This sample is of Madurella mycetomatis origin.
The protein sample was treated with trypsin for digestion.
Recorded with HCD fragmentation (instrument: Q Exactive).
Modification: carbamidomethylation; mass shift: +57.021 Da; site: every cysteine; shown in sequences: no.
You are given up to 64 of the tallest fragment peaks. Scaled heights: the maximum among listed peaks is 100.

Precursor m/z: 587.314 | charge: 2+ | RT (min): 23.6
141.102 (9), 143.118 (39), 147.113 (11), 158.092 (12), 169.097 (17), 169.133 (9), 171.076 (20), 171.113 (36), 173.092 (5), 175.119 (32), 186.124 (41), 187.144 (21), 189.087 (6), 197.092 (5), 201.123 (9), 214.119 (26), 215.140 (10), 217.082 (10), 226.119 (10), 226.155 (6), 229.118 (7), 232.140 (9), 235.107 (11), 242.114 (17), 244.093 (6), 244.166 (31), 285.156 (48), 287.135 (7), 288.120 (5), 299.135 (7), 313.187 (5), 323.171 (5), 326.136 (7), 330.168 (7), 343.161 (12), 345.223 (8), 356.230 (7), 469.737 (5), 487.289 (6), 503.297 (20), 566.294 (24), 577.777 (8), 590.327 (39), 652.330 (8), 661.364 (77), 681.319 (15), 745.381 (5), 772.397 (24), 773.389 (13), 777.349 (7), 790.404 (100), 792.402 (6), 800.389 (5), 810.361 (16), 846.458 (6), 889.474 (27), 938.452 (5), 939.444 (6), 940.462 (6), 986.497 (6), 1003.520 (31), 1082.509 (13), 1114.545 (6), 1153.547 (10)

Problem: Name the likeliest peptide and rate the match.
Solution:
  AVNVEASGTIGR | 99%

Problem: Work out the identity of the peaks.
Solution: 175.119 = y1; 232.140 = y2; 345.223 = y3; 503.297 = y5; 590.327 = y6; 661.364 = y7; 790.404 = y8; 889.474 = y9; 1003.520 = y10; 171.113 = b2; 285.156 = b3; 158.092 = y1-NH3; 772.397 = y8-H2O; 986.497 = y10-NH3; 566.294 = b6-H2O; 143.118 = a2; 186.124 = internal-VN-CO; 187.144 = internal-TI-CO; 201.123 = internal-VE-CO; 214.119 = internal-VN; 215.140 = internal-TI; 229.118 = internal-VE; 288.120 = internal-EAS; 313.187 = internal-VNV; 343.161 = internal-NVE

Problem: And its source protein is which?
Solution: Methionine adenosyltransferase 2 subunit beta (MMYC01_203642, A0A175W5K4), residues 87 to 98.

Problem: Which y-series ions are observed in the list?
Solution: y1, y2, y3, y5, y6, y7, y8, y9 and y10.